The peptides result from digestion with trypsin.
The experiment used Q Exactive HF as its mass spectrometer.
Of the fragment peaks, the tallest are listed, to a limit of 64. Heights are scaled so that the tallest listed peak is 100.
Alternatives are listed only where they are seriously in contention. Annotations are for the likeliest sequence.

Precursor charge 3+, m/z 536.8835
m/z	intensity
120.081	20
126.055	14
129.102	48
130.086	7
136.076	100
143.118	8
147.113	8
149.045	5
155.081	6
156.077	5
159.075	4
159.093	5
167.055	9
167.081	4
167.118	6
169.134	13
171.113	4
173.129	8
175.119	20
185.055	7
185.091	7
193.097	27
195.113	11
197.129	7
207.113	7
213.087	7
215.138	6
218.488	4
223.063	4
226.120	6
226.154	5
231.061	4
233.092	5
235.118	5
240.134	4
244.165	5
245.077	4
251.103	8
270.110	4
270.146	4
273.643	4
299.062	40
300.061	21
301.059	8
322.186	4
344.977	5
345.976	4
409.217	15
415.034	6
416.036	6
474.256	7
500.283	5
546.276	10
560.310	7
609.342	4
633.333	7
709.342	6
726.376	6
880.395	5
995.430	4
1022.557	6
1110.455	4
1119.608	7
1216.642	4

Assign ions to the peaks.
immonium Y at 136.076 | a2 at 193.097 | y1 at 175.119 | immonium F at 120.081 | y3 at 409.217 | y4 at 546.276 | y5 at 709.342 | y7 at 880.395 | y2 at 322.186 | y9 at 1110.455 | y8 at 995.430 | y4 2+ at 273.643

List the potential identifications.
GYYDDDGNYHSFR
Match probability: 0.99

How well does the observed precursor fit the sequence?
Calculation gives m/z 536.8832, hence an error of +0.6 ppm.

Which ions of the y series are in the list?
y1, y2, y3, y4, y5, y7, y8 and y9.